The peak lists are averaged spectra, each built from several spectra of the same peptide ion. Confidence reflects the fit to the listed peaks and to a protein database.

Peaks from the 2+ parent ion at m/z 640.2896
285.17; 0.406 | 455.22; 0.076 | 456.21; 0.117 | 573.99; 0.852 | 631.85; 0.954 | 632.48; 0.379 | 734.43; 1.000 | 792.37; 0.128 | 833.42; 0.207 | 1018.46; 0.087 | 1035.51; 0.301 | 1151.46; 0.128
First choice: GNLYFNT[Phospho]KDK
Match probability: 95%
Mods: phosphorylation on T7
Calculated monoisotopic mass: 1278.5646 Da
Intensity explained: 41%
Stretches of unproven order: G1-L3, Y4-K8, D9-K10
Fragment matches: 734.43 y6-H3PO4, 285.17 b3, 1035.51 b9-H3PO4, 792.37 b7-H3PO4, 1018.46 b8

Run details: Source species: Plasmodium falciparum. MS/MS fragmentation: CID. Low-resolution MS/MS; allow 0.5 m/z on fragment masses.